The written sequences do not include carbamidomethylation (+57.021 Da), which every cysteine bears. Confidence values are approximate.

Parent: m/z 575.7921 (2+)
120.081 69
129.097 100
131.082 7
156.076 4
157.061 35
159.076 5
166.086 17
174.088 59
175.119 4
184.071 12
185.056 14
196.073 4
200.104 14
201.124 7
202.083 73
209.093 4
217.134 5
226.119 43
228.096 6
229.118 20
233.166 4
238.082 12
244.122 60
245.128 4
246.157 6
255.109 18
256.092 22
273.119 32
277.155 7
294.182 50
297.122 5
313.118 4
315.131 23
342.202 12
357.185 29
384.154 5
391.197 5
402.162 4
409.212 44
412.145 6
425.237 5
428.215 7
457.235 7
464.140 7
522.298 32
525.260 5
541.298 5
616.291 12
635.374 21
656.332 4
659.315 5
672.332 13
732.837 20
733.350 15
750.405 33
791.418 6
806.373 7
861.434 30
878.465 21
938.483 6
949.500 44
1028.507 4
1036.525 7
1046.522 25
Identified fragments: 166.086 y1+, 294.182 y2+, 409.212 y3+, 522.298 y4+, 635.374 y5+, 750.405 y6+, 878.465 y7+, 949.500 y8+, 1036.525 y9+, 202.083 b2+, 273.119 b3+, 277.155 y2-NH3+, 391.197 y3-H2O+, 861.434 y7-NH3+, 184.071 b2-H2O+, 185.056 b2-NH3+, 255.109 b3-H2O+, 256.092 b3-NH3+, 384.154 b4-NH3+, 174.088 a2+, 245.128 a3+, 131.082 SA-CO internal, 159.076 SA internal, 200.104 AQ internal, 201.124 DL-CO internal, 229.118 DL internal, 315.131 AQD internal, 342.202 DLL internal, 402.162 SAQD internal, 428.215 AQDL internal, 120.081 imm. F
Hits: {"NSAQDLLDKF": "99%"}
PTMs: none; Chemical formula: C50H79N13O18; Explained intensity: 60%; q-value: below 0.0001; Protein match: Uncharacterized protein (BruAb1_0739, Q57E21); Position in protein: 187-196; Precursor neutral mass: 1149.570 Da

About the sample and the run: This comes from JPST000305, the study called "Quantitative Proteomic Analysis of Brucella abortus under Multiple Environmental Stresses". The sample was prepared from Brucella abortus. The sample: strain: 104-M; material: cells. Proteolysis: trypsin. Spectra from Q Exactive.